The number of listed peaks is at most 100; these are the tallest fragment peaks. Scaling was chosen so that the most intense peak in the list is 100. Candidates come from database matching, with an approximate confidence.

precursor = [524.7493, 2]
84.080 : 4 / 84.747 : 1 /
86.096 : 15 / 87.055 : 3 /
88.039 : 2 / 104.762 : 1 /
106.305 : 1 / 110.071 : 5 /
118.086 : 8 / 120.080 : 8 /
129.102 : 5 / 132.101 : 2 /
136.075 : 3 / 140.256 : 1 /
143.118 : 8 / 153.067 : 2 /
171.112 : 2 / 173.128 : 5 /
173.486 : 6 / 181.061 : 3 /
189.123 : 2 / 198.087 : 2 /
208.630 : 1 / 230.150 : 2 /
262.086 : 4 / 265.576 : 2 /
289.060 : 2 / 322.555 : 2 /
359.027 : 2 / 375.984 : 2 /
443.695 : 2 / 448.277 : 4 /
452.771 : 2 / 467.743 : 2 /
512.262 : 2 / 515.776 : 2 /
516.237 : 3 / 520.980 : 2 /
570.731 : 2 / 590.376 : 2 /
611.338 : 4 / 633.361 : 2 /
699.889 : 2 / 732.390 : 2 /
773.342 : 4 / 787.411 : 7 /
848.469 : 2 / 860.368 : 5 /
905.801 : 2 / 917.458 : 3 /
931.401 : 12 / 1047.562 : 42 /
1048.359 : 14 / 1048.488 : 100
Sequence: NM[Oxidation]FNHLSAV
Assignment confidence: fairly confident, 95%
Modifications: oxidation on M2; Monoisotopic mass: 1047.4808 Da; Error: +3.1 ppm; Matched intensity: 55%; Cleavages seen: 4 of 8; Precursor neutral mass: 1047.484 Da; Order not fixed by the main ion series: N1-M2, F3-L6
What each peak is:
  1048.488 p
  86.096 imm. L/I
  931.401 b(8)
  120.080 imm. F
  118.086 y(1)
  787.411 y(7)
  110.071 imm. H
  860.368 b(7)
  773.342 b(6)
  262.086 b(2)
  87.055 a(1)
  516.237 p-NH3^2
  512.262 int FNHL
  198.087 b(2)-CH4SO
  189.123 y(2)
  171.112 y(2)-H2O

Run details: This sample is of Homo sapiens origin. Recorded for this sample: run type: fraction series; strain: SK-N-MC expressing HLA-A*02:01; material: cells; health: Ewing sarcoma; treatment: untreated; extract: HLA class I peptides (bb7.2 immunoprecipitation); fraction: 3. The samples were not digested with a protease. Source instrument: Orbitrap Fusion.